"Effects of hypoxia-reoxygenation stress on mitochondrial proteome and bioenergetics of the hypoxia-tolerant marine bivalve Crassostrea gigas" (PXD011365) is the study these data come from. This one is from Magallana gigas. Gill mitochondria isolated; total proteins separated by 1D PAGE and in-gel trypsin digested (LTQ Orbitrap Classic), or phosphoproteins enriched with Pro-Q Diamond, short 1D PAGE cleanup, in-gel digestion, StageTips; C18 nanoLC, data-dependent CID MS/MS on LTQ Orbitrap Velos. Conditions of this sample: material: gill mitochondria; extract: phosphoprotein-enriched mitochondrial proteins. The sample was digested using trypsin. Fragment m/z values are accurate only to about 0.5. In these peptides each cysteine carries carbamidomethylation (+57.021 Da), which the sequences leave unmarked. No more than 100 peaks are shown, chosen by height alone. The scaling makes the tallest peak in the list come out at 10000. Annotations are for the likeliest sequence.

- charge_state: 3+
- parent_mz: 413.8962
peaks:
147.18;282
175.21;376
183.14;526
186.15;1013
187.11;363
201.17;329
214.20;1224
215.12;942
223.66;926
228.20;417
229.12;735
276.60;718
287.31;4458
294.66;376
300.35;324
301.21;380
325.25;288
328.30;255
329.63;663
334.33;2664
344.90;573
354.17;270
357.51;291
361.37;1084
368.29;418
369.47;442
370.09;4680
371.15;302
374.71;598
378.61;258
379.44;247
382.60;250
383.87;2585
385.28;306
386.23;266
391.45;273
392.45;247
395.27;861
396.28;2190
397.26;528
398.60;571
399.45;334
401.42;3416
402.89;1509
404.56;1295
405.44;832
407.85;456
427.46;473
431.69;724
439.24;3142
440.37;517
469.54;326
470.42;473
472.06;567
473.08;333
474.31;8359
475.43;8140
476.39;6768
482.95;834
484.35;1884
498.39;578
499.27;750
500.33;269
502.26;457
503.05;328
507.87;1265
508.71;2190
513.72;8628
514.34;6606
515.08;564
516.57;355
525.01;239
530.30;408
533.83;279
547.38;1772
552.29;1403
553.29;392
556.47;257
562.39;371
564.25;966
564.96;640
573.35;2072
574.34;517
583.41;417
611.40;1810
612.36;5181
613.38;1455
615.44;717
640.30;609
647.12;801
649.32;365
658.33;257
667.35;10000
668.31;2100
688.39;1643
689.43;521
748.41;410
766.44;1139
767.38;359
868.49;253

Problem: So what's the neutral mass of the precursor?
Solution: 1238.667 Da, obtained as 3 × (m/z − 1.00728).

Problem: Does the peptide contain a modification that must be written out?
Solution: No.

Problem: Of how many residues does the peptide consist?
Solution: A total of 10 residues.

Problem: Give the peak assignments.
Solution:
- y1, 147.18
- a2, 186.15
- b2, 214.20
- b5 2+, 287.31
- y5 2+, 334.33
- y6 2+, 383.87
- b7 2+, 401.42
- y3, 439.24
- b4, 474.31
- b8 2+, 482.95
- y8 2+, 513.72
- b9 2+, 547.38
- y4, 552.29
- y4 isotope, 553.29
- b5, 573.35
- b5 isotope, 574.34
- y5, 667.35
- y5 isotope, 668.31
- b6, 688.39
- b6 isotope, 689.43
- y6, 766.44
- y6 isotope, 767.38

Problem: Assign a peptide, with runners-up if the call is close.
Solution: RGFIVDLYEK
Posterior probability: 0.99

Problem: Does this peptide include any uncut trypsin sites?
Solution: 1, C-terminal to R1.

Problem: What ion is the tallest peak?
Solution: The signal at m/z 667.35 is annotated y5: the last 5 residues (DLYEK), charge 1+.

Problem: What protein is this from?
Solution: Kynurenine 3-monooxygenase (KMO, A0A8W8HU96), residues 27 to 36; it is shared, with other genes numbering 1.